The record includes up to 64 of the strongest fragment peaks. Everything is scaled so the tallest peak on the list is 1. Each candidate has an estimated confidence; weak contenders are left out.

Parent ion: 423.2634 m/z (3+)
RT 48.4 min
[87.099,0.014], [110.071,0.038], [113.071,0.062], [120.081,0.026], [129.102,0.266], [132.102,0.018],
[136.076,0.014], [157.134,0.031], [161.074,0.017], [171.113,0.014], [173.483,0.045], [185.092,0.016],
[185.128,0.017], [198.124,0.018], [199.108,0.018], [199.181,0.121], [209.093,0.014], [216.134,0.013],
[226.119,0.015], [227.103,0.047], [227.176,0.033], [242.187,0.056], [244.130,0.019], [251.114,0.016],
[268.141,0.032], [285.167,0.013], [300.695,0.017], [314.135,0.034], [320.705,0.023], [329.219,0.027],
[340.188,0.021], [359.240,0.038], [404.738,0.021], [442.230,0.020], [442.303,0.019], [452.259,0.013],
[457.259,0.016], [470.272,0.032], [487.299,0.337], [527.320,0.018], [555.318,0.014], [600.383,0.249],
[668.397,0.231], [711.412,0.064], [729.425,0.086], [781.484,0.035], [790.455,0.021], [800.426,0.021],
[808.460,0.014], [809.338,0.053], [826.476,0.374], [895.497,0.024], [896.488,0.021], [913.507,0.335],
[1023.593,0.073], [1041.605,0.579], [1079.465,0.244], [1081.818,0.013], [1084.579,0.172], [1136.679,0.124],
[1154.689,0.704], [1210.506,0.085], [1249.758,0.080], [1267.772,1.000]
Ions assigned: 132.102 = y1 +L | 359.240 = y3 +RA | 487.299 = y4 +Q | 600.383 = y5 +I | 300.695 = y5(2+) | 729.425 = y6 +E | 826.476 = y7 +P | 913.507 = y8 +S | 457.259 = y8(2+) | 1041.605 = y9 +K | 1154.689 = y10 +L | 227.176 = b2 +IL | 442.303 = b4 +KS | 668.397 = b6 +PE | 781.484 = b7 +I | 1136.679 = b10 +QRA | 185.128 = y2-H2O | 470.272 = y4-NH3 | 711.412 = y6-H2O | 808.460 = y7-H2O | 404.738 = y7-H2O(2+) | 895.497 = y8-H2O | 896.488 = y8-NH3 | 1023.593 = y9-H2O | 199.181 = a2 | 1267.772 = prec | 185.092 = internal-SP | 198.124 = internal-KS-H2O | 199.108 = internal-PE-CO | 209.093 = internal-PE-H2O | 216.134 = internal-KS | 227.103 = internal-PE | 242.187 = internal-LK | 285.167 = internal-QR | 314.135 = internal-SPE | 329.219 = internal-LKS | 340.188 = internal-PEI | 442.230 = internal-KSPE
Top hit: ILKSPEIQRAL
Estimated confidence: almost certain
Calculated monoisotopic mass: 1266.7660 Da
Mass error: +1.9 ppm
Explained intensity: 78%
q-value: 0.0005
Precursor neutral mass: 1266.768 Da
Order taken from the database: R9-A10

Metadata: The sample comes from Homo sapiens. The workflow contained no protease digestion step. For these measurements the instrument was Orbitrap Fusion.